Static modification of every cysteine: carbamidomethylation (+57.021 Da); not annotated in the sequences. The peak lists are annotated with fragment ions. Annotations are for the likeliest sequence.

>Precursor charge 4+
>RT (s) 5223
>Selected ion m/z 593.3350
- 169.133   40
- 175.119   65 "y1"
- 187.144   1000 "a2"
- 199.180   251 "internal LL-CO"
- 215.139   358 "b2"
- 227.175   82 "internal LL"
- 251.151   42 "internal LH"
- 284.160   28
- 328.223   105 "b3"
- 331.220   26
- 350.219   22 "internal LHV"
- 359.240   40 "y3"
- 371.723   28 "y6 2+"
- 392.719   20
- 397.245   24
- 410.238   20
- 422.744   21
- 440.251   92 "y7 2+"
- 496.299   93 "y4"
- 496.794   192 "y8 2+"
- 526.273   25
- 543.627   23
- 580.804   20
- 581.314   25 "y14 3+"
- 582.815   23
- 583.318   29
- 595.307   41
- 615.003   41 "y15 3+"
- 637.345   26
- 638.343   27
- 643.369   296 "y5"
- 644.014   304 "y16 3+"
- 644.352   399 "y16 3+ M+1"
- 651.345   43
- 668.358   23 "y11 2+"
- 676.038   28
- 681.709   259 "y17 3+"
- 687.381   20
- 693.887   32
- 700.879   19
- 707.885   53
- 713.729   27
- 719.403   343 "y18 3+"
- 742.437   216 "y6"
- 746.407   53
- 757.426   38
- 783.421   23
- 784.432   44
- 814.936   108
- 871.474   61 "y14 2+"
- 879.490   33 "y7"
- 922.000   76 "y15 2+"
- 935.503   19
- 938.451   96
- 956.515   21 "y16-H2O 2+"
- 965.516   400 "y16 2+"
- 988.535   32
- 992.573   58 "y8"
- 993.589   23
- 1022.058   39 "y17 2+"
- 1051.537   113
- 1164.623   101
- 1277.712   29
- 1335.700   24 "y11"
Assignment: TLLISTLHRPMDLHVFHALR
ID confidence: 99%
Elemental formula: C108H176N32O26S; Monoisotopic mass: 2369.3154 Da; Precursor mass error: -1.9 ppm; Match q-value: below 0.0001

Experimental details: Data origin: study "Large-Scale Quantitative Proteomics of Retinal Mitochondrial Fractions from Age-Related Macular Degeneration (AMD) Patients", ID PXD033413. The analysed material came from Homo sapiens. Proteins were digested with trypsin. Recorded on Orbitrap Fusion Lumos.